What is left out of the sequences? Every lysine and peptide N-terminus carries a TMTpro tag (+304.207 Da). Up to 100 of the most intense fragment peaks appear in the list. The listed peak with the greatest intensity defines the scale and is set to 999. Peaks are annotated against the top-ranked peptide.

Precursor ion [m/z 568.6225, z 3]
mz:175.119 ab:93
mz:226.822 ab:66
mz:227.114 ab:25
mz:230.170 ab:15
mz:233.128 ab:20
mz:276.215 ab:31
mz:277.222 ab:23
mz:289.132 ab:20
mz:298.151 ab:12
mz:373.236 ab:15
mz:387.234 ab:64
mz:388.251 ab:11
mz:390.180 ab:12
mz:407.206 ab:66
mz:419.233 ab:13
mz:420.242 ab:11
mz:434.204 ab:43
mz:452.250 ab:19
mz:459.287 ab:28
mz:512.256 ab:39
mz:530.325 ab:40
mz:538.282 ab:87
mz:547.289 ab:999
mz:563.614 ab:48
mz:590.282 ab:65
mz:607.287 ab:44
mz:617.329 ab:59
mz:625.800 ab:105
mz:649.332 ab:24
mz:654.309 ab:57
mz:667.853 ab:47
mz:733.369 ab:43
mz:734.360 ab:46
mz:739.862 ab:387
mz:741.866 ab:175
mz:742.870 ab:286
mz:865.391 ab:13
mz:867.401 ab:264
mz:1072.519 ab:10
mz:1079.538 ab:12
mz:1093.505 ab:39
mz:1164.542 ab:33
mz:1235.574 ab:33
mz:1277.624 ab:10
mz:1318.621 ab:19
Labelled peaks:
175.119  y1
407.206  y3
607.287  y5
867.401  y7
434.204  y7²⁺
512.256  y8²⁺
452.250  b1
419.233  b5²⁺
649.332  b9²⁺
289.132  y2-NH3
390.180  y3-NH3
1093.505  y9-NH3
1164.542  y10-NH3
1235.574  y11-NH3
459.287  b2-CH4SO
530.325  b3-CH4SO
547.289  prec-CH4SO³⁺
Best match: M[Oxidation]AASRPYAETMR (secure, 99%)
Intensity explained: 51%
Cleavages seen: 6 of 11
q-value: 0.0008
Residues whose order the peaks leave open: A2-S4, P6-Y7, A8-E9, T10-M11

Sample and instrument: Cleaved with trypsin. Source instrument: Orbitrap Fusion Lumos.